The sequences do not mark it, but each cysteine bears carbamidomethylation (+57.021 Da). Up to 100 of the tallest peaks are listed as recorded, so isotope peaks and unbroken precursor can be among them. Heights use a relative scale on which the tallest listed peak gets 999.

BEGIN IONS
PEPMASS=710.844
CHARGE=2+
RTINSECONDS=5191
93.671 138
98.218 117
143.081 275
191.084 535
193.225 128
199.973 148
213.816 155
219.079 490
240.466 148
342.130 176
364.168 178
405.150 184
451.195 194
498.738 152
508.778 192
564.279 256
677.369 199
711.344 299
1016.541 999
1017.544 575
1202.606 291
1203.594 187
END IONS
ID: SMADPELLLSCGK
Confidence: 99%
Molecular formula: C59H101N15O21S2 | Theoretical neutral mass: 1419.6738 Da | Explained intensity: 71% | Backbone bonds with an ion: 6 of 12 | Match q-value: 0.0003 | From protein: Protein transport protein Sec31A (SEC31A, O94979) | Residues: 269-281 | Protein's organism: Homo sapiens | Specificity: one end was not made by the enzyme | Stretches of unproven order: S1-M2, A3-D4, P5-L7, C11-K13
Fragment assignments:
364.168: y3
451.195: y4
564.279: y5
677.369: y6
1016.541: y9
508.778: y9^2+
1202.606: y11
219.079: b2
405.150: b4
191.084: a2
342.130: internal-DPE
1017.544: y9 isotope

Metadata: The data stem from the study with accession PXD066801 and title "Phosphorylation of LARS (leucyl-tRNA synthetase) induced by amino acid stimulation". Organism(s): Homo sapiens. Cleaved with trypsin. Spectra were acquired on Orbitrap Eclipse.